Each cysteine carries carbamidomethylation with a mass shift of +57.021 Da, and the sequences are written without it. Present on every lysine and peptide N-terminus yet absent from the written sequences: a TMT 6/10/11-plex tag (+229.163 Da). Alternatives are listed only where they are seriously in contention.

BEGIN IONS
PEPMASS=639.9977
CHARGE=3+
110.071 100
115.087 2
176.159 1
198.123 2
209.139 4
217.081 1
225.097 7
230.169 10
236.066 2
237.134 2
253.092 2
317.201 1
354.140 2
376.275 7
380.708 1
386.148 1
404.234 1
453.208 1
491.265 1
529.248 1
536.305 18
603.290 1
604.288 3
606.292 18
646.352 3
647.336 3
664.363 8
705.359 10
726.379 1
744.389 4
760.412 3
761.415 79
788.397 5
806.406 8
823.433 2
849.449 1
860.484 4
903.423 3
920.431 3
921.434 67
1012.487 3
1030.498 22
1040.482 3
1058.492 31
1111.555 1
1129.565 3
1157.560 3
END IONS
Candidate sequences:
  SSSDVTDHVPQCK: high, 99%
Mods: only the fixed ones; Theoretical neutral mass: 1916.9668 Da; Precursor error: +2.3 ppm; Bond coverage: 12 of 12; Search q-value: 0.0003; Stretches of unproven order: none
Peaks accounted for: 110.071: Imm-H | 209.139: internal-HV-CO | 217.081: internal-TD | 225.097: internal-DH-CO | 230.169: whole tag | 237.134: internal-HV | 253.092: internal-DH | 317.201: b1 | 354.140: internal-TDH | 376.275: y1 | 386.148: internal-PQC | 404.234: b2 | 453.208: internal-VTDH | 491.265: b3 | 536.305: y2 | 606.292: b4 | 646.352: y3-H2O | 647.336: y3-NH3 | 664.363: y3 | 705.359: b5 | 744.389: y4-NH3 | 761.415: y4 | 788.397: b6-H2O | 806.406: b6 | 860.484: y5 | 903.423: b7-H2O | 921.434: b7 | 1030.498: a8 | 1040.482: b8-H2O | 1058.492: b8 | 1129.565: a9 | 1157.560: b9

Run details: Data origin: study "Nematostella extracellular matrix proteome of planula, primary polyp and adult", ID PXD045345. Organism: Nematostella vectensis. Recorded for this sample: material: decellularized mesoglea (extracellular matrix). The peptides come from proteins digested with trypsin. Acquired on Q Exactive.